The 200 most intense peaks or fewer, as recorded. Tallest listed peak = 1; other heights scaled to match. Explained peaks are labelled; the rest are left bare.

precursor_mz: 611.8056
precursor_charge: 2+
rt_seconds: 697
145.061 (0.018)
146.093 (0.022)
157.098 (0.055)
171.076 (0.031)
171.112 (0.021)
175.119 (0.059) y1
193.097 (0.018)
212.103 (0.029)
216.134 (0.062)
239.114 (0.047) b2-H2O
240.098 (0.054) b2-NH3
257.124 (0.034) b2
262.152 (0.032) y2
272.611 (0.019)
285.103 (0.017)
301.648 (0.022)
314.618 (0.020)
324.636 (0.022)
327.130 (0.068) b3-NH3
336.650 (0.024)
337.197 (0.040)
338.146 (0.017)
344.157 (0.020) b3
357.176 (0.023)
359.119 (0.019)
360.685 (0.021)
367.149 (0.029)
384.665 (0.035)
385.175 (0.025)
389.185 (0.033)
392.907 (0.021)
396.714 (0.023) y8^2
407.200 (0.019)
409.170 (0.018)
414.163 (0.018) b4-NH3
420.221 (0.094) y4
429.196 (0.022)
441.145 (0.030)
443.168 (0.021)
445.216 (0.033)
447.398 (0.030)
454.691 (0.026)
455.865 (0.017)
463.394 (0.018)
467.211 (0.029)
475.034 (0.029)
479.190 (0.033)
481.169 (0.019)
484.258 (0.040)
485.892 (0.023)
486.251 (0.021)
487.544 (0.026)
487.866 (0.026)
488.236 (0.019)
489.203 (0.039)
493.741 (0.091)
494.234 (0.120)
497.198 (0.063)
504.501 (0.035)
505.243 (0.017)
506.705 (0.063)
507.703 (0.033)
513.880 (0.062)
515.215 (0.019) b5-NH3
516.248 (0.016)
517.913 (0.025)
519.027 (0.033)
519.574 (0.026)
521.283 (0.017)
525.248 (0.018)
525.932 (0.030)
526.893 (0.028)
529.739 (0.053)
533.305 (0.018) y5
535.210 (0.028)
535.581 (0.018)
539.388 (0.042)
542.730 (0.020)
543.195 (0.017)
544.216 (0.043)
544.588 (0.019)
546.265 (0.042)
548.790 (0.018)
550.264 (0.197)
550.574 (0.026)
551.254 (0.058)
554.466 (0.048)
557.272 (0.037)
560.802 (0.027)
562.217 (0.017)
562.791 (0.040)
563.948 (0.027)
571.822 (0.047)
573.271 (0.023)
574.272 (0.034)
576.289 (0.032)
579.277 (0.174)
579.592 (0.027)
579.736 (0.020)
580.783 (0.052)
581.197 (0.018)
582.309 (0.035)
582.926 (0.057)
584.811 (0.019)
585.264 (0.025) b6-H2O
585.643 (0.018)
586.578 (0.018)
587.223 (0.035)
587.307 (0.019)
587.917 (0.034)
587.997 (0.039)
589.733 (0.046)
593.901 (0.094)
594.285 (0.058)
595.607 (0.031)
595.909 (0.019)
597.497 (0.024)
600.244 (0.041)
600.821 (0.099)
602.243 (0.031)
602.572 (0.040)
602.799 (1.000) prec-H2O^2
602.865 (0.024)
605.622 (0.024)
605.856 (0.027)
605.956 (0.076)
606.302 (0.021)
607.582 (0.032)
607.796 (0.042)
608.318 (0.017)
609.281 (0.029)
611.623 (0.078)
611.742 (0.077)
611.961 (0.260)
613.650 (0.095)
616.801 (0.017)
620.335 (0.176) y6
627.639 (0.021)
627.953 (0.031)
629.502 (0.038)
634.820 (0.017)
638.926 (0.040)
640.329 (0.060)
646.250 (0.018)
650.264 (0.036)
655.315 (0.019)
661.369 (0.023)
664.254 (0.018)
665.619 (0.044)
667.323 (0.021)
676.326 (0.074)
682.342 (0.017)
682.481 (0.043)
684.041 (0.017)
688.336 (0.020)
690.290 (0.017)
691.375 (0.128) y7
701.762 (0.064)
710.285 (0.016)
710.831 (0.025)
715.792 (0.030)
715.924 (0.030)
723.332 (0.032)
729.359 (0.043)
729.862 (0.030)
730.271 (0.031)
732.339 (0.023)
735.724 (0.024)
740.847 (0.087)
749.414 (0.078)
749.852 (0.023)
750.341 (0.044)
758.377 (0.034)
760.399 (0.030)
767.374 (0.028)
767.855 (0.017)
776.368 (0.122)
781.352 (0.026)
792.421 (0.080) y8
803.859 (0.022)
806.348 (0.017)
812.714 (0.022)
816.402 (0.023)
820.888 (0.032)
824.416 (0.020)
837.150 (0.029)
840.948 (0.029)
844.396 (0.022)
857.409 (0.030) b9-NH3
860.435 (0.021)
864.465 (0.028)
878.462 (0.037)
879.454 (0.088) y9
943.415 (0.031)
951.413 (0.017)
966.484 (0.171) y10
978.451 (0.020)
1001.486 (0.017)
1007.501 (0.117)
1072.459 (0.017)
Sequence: QQSSTASLASSR
Match confidence: 0.99
Theoretical neutral mass: 1221.5949 Da
Mass error: +1.4 ppm
Intensity explained: 25%
Bond coverage: 9 of 11
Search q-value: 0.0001
Source protein: Uncharacterized protein (TGME49_216580, A0A125YUQ2)
Protein positions: 476-487
Organism: Toxoplasma gondii
Neutral mass: 1221.597 Da
Stretches of unproven order: A9-S10

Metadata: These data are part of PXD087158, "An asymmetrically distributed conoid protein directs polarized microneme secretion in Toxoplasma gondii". The sample under study is from Toxoplasma gondii ME49. Sample conditions: extract: streptavidin enrichment of biotinylated proteins, in-gel tryptic digest. The digestion used trypsin.